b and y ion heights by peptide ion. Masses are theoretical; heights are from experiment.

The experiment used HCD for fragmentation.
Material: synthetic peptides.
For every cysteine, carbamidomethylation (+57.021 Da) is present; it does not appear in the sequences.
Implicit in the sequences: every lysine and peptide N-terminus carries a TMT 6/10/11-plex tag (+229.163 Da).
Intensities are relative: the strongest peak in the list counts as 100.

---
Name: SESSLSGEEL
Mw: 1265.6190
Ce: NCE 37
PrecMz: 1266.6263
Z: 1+
peak_list:
  317.202: 30  # b1
  446.245: 59  # b2
  533.277: 50  # b3
  620.309: 100  # b4
  733.393: 41  # b5
  820.425: 30  # b6
  877.446: 22  # b7
  1006.489: 29  # b8
  1135.532: 13  # b9

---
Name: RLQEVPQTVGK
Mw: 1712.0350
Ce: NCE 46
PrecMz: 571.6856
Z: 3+
peak_list:
  193.639: 10  # b1++
  250.181: 4  # b2++
  314.211: 22  # b3++
  376.276: 22  # y1
  378.732: 81  # b4++
  386.271: 15  # b1
  428.266: 16  # b5++
  433.297: 100  # y2
  476.793: 17  # b6++
  499.355: 18  # b2
  532.366: 41  # y3
  540.822: 10  # b7++
  627.414: 16  # b3
  633.413: 38  # y4
  669.391: 1  # b10++
  756.457: 65  # b4
  761.472: 7  # y5
  855.525: 12  # b5
  858.525: 10  # y6
  952.578: 1  # b6
  1080.636: 2  # b7

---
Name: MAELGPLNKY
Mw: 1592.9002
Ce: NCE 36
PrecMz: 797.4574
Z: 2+
peak_list:
  361.211: 43  # b1
  432.248: 33  # b2
  539.339: 23  # y2
  561.290: 100  # b3
  653.382: 32  # y3
  674.374: 51  # b4
  706.920: 16  # b9++
  731.396: 44  # b5
  766.466: 6  # y4
  828.449: 5  # b6
  863.519: 43  # y5
  920.540: 76  # y6
  941.533: 14  # b7
  1033.624: 31  # y7
  1055.576: 14  # b8
  1162.667: 15  # y8
  1233.704: 24  # y9

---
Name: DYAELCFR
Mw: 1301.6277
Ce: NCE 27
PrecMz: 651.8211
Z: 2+
peak_list:
  175.119: 58  # y1
  322.187: 15  # y2
  345.197: 71  # b1
  482.218: 7  # y3
  508.260: 20  # b2
  579.298: 23  # b3
  595.302: 77  # y4
  708.340: 100  # b4
  724.345: 9  # y5
  795.382: 16  # y6
  821.424: 45  # b5
  958.445: 40  # y7
  981.455: 32  # b6
  1128.523: 12  # b7

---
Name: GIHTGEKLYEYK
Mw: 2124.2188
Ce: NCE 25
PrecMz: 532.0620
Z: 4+
peak_list:
  269.171: 41  # b3++
  270.173: 9  # y2++
  287.192: 2  # b1
  319.695: 35  # b4++
  348.206: 8  # b5++
  376.276: 30  # y1
  394.573: 53  # b7+++
  400.276: 22  # b2
  412.727: 16  # b6++
  416.226: 4  # y4++
  432.268: 100  # b8+++
  486.622: 64  # b9+++
  496.622: 2  # y8+++
  529.636: 76  # b10+++
  530.304: 52  # y9+++
  537.335: 32  # b3
  539.339: 62  # y2
  575.991: 3  # y10+++
  583.991: 14  # b11+++
  591.356: 7  # b7++
  647.898: 11  # b8++
  651.397: 21  # y6++
  668.382: 72  # y3
  715.918: 12  # y7++
  729.429: 6  # b9++
  744.429: 60  # y8++
  793.951: 8  # b10++
  794.953: 52  # y9++
  831.445: 45  # y4
  944.529: 11  # y5

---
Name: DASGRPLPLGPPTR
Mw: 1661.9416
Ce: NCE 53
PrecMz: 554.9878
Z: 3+
peak_list:
  175.119: 99  # y1
  276.167: 5  # y2
  345.197: 100  # b1
  358.698: 25  # b5++
  373.219: 17  # y3
  407.224: 17  # b6++
  416.234: 71  # b2
  463.766: 78  # b7++
  470.272: 32  # y4
  503.266: 66  # b3
  512.293: 14  # b8++
  527.294: 46  # y5
  560.288: 45  # b4
  568.835: 14  # b9++
  597.346: 18  # b10++
  640.378: 25  # y6
  737.430: 62  # y7
  850.515: 14  # y8
  947.567: 26  # y9

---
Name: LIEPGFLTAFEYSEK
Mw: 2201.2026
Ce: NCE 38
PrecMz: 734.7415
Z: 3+
peak_list:
  343.254: 16  # b1
  376.276: 60  # y1
  456.338: 23  # b2
  505.318: 43  # y2
  585.381: 94  # b3
  592.350: 74  # y3
  682.434: 3  # b4
  739.455: 100  # b5
  755.414: 72  # y4
  884.456: 30  # y5
  886.524: 95  # b6
  999.608: 17  # b7
  1031.525: 25  # y6
  1100.655: 9  # b8
  1102.562: 6  # y7
  1171.692: 8  # b9
  1203.609: 5  # y8

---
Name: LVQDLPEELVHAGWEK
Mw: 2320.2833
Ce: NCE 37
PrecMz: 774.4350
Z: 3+
peak_list:
  343.254: 18  # b1
  376.276: 32  # y1
  442.323: 17  # b2
  478.761: 36  # y6++
  505.318: 27  # y2
  528.295: 4  # y7++
  570.381: 10  # b3
  584.837: 2  # y8++
  649.359: 2  # y9++
  685.408: 81  # b4
  691.398: 17  # y3
  748.419: 86  # y4
  751.924: 8  # b11++
  762.406: 3  # y11++
  787.443: 4  # b12++
  798.492: 100  # b5
  815.954: 3  # b13++
  819.456: 73  # y5
  895.545: 2  # b6
  956.515: 33  # y6
  1024.588: 12  # b7
  1055.583: 7  # y7
  1153.630: 29  # b8
  1168.668: 2  # y8
  1266.714: 18  # b9
  1365.783: 15  # b10
  1523.806: 2  # y11

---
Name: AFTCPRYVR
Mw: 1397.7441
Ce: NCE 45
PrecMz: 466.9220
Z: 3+
peak_list:
  175.119: 80  # y1
  274.187: 12  # y2
  301.207: 100  # b1
  345.706: 6  # y5++
  425.721: 3  # y6++
  437.251: 24  # y3
  448.276: 73  # b2
  476.245: 2  # y7++
  481.758: 10  # b6++
  549.323: 23  # b3
  549.779: 5  # y8++
  563.289: 1  # b7++
  690.405: 2  # y5
  709.354: 7  # b4
  806.407: 2  # b5

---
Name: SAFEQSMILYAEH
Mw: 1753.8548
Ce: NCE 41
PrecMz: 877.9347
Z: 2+
peak_list:
  156.077: 100  # y1
  285.119: 8  # y2
  317.202: 10  # b1
  356.156: 8  # y3
  388.239: 19  # b2
  519.220: 2  # y4
  535.308: 26  # b3
  664.350: 34  # b4
  792.409: 26  # b5
  879.441: 53  # b6
  1010.481: 32  # b7
  1123.566: 11  # b8
  1236.650: 4  # b9